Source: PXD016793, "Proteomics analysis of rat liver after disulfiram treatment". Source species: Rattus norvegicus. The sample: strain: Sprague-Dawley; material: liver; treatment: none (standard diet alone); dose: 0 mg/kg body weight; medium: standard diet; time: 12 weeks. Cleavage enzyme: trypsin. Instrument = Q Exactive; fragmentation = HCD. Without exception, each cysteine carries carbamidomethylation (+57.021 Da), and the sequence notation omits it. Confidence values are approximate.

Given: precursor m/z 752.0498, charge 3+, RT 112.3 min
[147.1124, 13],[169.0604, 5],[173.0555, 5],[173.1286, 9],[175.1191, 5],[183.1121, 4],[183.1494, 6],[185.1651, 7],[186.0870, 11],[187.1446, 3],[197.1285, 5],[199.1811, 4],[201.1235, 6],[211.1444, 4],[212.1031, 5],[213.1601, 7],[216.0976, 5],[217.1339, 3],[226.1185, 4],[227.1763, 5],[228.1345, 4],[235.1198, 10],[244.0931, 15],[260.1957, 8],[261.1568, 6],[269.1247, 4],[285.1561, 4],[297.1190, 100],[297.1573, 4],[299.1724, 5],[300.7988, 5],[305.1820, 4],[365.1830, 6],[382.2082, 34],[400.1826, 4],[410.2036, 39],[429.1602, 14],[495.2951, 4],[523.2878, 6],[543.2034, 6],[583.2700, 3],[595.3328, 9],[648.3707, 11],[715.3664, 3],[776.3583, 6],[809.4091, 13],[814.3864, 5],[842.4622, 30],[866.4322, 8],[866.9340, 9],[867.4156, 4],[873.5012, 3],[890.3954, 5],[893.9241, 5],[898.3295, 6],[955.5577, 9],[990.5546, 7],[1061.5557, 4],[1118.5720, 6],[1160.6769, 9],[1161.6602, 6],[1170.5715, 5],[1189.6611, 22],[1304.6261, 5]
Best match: (pyro)-QGQIINPSEDPHLPQEEVLK, almost certain, 99%
Modifications: cyclisation to pyroglutamate on the N-terminus
Formula: C99H156N26O34
Bond coverage: 9 of 19
Protein match: 2-oxoisovalerate dehydrogenase subunit alpha, mitochondrial (Bckdha, P11960)
Location: 81-100
Taxon: Rattus norvegicus
Precursor neutral mass: 2253.128 Da
Residues whose order the peaks leave open: Q1-G2, P7-D10, P11-L13, P14-V18
Marked peaks: [(297.1190, "b3"), (410.2036, "b4"), (382.2082, "a4"), (842.4622, "y7"), (1189.6611, "y10"), (429.1602, "internal PSED"), (147.1124, "y1"), (809.4091, "y14++"), (186.0870, "internal GQ"), (235.1198, "internal PH"), (595.3328, "y10++"), (866.9340, "y15++ isotope"), (260.1957, "y2"), (866.4322, "y15++"), (185.1651, "internal VL-CO"), (213.1601, "internal VL"), (523.2878, "b5"), (183.1494, "internal LP-CO"), (169.0604, "b2"), (212.1031, "internal NP"), (227.1763, "internal II"), (299.1724, "internal GQI"), (269.1247, "a3"), (199.1811, "internal II-CO"), (211.1444, "internal LP"), (226.1185, "internal PQ"), (495.2951, "a5"), (228.1345, "internal IN"), (583.2700, "internal PQEEV")]